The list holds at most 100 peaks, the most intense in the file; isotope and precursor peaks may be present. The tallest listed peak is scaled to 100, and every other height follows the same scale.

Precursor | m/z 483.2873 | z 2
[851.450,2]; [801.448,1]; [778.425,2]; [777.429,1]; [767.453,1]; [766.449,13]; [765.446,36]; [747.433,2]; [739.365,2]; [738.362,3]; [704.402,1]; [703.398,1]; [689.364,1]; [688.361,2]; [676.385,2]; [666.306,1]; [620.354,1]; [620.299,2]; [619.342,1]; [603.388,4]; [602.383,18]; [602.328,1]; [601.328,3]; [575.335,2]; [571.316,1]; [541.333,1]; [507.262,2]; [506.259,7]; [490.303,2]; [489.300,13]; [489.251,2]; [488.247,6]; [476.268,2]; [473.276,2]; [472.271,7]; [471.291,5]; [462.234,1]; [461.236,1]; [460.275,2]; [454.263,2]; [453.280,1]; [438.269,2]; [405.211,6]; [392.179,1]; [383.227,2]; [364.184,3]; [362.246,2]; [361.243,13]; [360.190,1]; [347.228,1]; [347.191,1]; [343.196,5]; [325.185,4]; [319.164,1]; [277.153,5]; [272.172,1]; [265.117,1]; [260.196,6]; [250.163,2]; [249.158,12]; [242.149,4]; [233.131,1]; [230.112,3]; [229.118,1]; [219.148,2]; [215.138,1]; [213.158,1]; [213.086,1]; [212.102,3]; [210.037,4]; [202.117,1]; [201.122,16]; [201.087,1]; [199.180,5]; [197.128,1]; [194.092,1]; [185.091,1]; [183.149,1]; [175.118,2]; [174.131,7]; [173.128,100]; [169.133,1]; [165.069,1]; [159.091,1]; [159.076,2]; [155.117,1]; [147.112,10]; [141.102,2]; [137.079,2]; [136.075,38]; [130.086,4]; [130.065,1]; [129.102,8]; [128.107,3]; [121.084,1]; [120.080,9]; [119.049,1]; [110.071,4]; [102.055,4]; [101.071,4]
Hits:
1) SLYIQTLK [near certain]
Modified residues: none
Formula: C45H76N10O13
Mass error: +0.7 ppm
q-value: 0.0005
Protein: Uncharacterized protein LOC116297105 (LOC116297105, A0A6P8I0S2)
Order not fixed by the main ion series: S1-L2
Ions assigned:
101.071 → imm Q
129.102 → y1-H2O
130.086 → y1-NH3
136.075 → imm Y
137.079 → imm Y M+1
147.112 → y1
173.128 → a2
174.131 → a2 M+1
197.128 → internal TL-H2O
201.122 → b2
202.117 → internal QT-CO
212.102 → internal QT-H2O
215.138 → internal TL
230.112 → internal QT
242.149 → internal IQ
249.158 → internal LY-CO
250.163 → internal LY-CO M+1
260.196 → y2
277.153 → internal LY
325.185 → internal IQT-H2O
343.196 → internal IQT
361.243 → y3
362.246 → y3 M+1
364.184 → b3
383.227 → y6 2+
405.211 → internal YIQ
471.291 → y4-H2O
472.271 → y4-NH3
473.276 → y4-NH3 M+1
489.300 → y4
490.303 → y4 M+1
506.259 → internal YIQT
507.262 → internal YIQT M+1
602.383 → y5
603.388 → y5 M+1
688.361 → b6-H2O
689.364 → b6-H2O M+1
747.433 → y6-H2O
765.446 → y6
766.449 → y6 M+1
767.453 → y6 M+2
801.448 → b7-H2O

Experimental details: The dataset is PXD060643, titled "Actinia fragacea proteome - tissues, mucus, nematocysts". The sample under study is from Actinia fragacea. Peptides were generated by digestion with trypsin. Instrument for these spectra: Q Exactive HF.